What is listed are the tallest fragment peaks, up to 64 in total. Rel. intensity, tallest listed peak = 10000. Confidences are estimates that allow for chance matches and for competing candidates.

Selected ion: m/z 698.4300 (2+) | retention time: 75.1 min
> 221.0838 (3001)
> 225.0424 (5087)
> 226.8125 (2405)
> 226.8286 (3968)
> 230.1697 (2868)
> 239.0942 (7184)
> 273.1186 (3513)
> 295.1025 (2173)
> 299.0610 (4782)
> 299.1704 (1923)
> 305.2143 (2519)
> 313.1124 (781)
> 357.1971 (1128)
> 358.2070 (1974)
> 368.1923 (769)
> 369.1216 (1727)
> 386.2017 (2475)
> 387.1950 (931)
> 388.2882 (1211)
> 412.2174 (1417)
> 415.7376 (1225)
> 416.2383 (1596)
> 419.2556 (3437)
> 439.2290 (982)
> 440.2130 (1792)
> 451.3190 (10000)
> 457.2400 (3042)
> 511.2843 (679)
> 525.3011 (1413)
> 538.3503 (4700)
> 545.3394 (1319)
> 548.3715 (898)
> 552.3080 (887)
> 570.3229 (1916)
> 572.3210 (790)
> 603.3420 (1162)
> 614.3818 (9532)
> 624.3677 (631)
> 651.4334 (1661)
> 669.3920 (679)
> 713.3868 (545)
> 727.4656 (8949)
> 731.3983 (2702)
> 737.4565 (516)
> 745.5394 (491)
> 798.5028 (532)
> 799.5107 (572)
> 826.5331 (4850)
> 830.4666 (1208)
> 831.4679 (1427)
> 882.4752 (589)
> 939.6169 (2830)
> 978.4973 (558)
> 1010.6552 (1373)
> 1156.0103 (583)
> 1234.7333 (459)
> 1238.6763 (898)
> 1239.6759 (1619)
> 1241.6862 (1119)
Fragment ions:
273.1186	b(3)
299.1704	int. ANI
305.2143	cleaved tag
358.2070	a(4)
368.1923	b(4)-H2O
386.2017	b(4)
439.2290	b(5)-H2O
440.2130	b(5)-NH3
451.3190	y(1)
457.2400	b(5)
552.3080	b(6)-H2O
570.3229	b(6)
614.3818	y(2)
669.3920	b(7)
727.4656	y(3)
826.5331	y(4)
939.6169	y(5)
1010.6552	y(6)
Candidate: SANIALVLYK(+304.21) - very strong, 99%
Calculated mass: 1394.8458 Da | Precursor error: -0.2 ppm | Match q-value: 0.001 | Observed mass: 1394.845 Da

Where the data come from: The protease here was trypsin. Instrument: Orbitrap Fusion Lumos.